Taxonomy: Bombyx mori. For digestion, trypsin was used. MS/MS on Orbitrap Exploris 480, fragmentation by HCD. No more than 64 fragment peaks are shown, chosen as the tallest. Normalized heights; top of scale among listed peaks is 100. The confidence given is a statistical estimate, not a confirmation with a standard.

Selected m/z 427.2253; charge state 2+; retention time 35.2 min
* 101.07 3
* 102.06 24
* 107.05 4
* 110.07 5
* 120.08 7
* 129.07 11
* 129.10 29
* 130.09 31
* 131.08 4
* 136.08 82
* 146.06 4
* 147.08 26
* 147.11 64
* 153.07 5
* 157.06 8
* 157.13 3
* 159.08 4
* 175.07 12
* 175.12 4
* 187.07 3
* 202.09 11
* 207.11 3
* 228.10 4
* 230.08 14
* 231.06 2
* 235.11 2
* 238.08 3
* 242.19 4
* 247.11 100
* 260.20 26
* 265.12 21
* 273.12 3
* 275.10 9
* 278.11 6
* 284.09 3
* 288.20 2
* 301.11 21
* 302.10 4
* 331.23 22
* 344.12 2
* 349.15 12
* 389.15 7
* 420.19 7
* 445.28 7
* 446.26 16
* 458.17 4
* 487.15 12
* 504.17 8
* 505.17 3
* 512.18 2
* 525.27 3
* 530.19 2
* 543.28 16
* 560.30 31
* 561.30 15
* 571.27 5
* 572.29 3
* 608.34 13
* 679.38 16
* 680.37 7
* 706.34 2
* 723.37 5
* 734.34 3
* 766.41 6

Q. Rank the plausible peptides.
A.
1. SSAYNALK | 0.99

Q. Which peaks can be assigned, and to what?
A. y1-H2O (129.10), y1-NH3 (130.09), immonium Y (136.08), a2 (147.08), y1 (147.11), b2-H2O (157.06), b2 (175.07), b3-H2O (228.10), y2-H2O (242.19), y2 (260.20), y3 (331.23), internal AYN (349.15), y4 (445.28), y5 (608.34), y6 (679.38), y7 (766.41)

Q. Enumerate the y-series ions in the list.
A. y1, y2, y3, y4, y5, y6 and y7.

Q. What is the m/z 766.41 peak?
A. Assignment for m/z 766.41: y7, i.e. the last 7 residues (SAYNALK), charge 1+.

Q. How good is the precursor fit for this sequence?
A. Calculated m/z: 427.2243; error: +2.2 ppm.

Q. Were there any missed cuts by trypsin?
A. No.